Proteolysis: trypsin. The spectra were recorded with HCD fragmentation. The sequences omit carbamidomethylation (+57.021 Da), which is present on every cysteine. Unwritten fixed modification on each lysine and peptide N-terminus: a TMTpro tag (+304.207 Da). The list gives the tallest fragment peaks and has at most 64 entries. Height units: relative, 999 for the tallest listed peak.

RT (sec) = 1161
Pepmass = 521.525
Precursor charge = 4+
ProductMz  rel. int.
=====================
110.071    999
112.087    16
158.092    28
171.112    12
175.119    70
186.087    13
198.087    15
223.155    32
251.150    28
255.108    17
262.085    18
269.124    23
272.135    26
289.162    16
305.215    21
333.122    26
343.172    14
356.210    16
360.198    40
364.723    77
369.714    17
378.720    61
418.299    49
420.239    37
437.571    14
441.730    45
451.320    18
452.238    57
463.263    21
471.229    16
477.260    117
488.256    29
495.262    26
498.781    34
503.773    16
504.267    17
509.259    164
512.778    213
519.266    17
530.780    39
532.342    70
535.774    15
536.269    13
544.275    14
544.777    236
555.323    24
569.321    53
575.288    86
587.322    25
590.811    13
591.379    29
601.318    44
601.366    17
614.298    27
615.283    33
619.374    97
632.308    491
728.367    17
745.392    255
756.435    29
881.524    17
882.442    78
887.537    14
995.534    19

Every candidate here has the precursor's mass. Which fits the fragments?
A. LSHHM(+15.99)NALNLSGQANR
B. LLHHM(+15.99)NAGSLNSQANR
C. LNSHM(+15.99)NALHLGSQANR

C, that is, LNSHM(+15.99)NALHLGSQANR. b and y ion matches: 7 for A, 8 for B and 20 for C.

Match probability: 0.99
Assigned peaks: 175.12 = y1; 289.16 = y2; 360.20 = y3; 488.26 = y4; 575.29 = y5; 632.31 = y6; 745.39 = y7; 882.44 = y8; 441.73 = y8²⁺; 995.53 = y9; 590.81 = y11²⁺; 418.30 = b1; 532.34 = b2; 619.37 = b3; 756.44 = b4; 378.72 = b4²⁺; 452.24 = b5²⁺; 509.26 = b6²⁺; 544.78 = b7²⁺; 601.32 = b8²⁺; 158.09 = y1-NH3; 272.14 = y2-NH3; 343.17 = y3-NH3; 471.23 = y4-NH3; 614.30 = y6-H2O; 615.28 = y6-NH3; 728.37 = y7-NH3; 601.37 = b3-H2O; 369.71 = b4-H2O²⁺; 535.77 = b7-H2O²⁺; 536.27 = b7-NH3²⁺; 591.38 = a3; 171.11 = int LG; 186.09 = int NA; 223.16 = int LH-CO; 251.15 = int LH; 262.09 = int M(+15.99)N; 333.12 = int M(+15.99)NA; 110.07 = imm H; 112.09 = imm R-NH3; 305.22 = tag ion